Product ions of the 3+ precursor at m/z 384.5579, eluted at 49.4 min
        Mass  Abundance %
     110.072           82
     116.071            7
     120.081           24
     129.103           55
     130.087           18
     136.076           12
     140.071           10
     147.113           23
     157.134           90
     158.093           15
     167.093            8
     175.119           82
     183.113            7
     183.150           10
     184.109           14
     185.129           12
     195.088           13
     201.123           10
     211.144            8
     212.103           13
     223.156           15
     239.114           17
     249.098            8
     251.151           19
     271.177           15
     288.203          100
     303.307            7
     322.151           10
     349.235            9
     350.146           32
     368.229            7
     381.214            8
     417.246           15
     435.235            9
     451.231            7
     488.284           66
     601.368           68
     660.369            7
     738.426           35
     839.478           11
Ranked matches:
#1 ALQTHLAELR, very high
Modified residues: none | Elemental formula: C50H86N16O15 | Mass error: +5.2 ppm | Bonds covered: 8 of 9 | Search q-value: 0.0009 | Organism: Mus musculus | Order not shown by the fragments: A1-L2
Fragment assignments: 110.072 (imm. H); 157.134 (a2); 158.093 (y1-17); 175.119 (y1); 185.129 (b2); 223.156 (int HL-28); 239.114 (int TH); 251.151 (int HL); 271.177 (y2-17); 288.203 (y2); 417.246 (y3); 451.231 (int HLAE); 488.284 (y4); 601.368 (y5); 738.426 (y6); 839.478 (y7)

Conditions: Species: Mus musculus. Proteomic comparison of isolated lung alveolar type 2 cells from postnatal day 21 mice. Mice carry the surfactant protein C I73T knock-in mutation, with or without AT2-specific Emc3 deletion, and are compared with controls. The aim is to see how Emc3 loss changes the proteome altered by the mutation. The sample was digested using trypsin. Instrument used: Q Exactive HF. Fragmentation used: HCD.